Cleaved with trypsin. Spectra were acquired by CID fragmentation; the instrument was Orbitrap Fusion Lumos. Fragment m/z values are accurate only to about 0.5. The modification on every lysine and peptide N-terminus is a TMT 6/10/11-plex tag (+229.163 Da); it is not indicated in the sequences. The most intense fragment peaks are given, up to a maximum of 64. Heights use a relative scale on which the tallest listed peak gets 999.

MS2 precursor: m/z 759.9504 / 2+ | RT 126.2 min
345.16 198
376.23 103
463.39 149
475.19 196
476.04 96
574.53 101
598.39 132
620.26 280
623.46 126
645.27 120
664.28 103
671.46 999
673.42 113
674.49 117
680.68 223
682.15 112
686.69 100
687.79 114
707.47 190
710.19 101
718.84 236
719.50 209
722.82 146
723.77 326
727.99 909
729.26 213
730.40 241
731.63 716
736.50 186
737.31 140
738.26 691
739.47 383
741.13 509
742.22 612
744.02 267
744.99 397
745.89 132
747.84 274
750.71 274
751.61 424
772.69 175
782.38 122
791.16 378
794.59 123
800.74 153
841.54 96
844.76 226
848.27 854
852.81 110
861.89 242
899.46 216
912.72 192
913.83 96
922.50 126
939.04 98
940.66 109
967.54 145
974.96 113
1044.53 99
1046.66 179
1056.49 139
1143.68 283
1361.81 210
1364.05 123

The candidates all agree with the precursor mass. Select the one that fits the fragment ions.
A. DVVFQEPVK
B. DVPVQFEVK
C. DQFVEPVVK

Answer C: DQFVEPVVK.

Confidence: almost certain
Ion assignments: b1 345.16, y1 376.23, y2 475.19, y3 574.53, b3 620.26, y4 671.46, b4 719.50, b5 848.27, y6 899.46, b7 1044.53, y7 1046.66, b8 1143.68